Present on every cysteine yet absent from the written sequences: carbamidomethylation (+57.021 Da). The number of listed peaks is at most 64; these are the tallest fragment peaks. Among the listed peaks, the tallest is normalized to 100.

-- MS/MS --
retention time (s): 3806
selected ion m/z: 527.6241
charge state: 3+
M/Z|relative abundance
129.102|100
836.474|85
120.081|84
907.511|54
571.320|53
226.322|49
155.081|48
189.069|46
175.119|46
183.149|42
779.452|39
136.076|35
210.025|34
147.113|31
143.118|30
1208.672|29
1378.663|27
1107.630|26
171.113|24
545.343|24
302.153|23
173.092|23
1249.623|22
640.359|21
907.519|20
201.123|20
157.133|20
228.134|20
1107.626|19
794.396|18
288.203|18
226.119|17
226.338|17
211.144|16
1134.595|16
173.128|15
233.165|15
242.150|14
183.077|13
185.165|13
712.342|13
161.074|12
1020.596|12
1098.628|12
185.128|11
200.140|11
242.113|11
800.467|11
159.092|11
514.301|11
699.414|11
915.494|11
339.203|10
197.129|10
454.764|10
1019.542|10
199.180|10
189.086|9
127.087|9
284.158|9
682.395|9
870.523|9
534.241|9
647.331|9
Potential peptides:
  MGLATSLAGPHSILGR, probability 99%
Mods: none
Molecular formula: C68H117N21O20S
Calculated monoisotopic mass: 1579.8504 Da
Error: +0.0 ppm
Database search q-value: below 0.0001
Source protein: Extracellular superoxide dismutase [Cu-Zn] (Sod3, Q08420)
Taxon: Rattus norvegicus
Neutral mass: 1579.850 Da
Order not fixed by the main ion series: M1-G2, S12-G15
Fragment matches: 175.119 y1 +R | 545.343 y5 | 682.395 y6 +H | 779.452 y7 +P | 836.474 y8 +G | 907.511 y9 +A | 1020.596 y10 +L | 1107.626 y11 +S | 1208.672 y12 +T | 640.359 y13++ +A | 189.069 b2 +MG | 302.153 b3 +L | 161.074 a2 | 226.119 int AGP | 242.150 int GLA | 339.203 int LAGP

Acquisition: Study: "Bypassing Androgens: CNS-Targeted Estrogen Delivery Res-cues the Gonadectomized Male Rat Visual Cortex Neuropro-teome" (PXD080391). The sample material stems from Rattus norvegicus. The proteins underwent trypsin digestion. The instrument used was Orbitrap Exploris 480.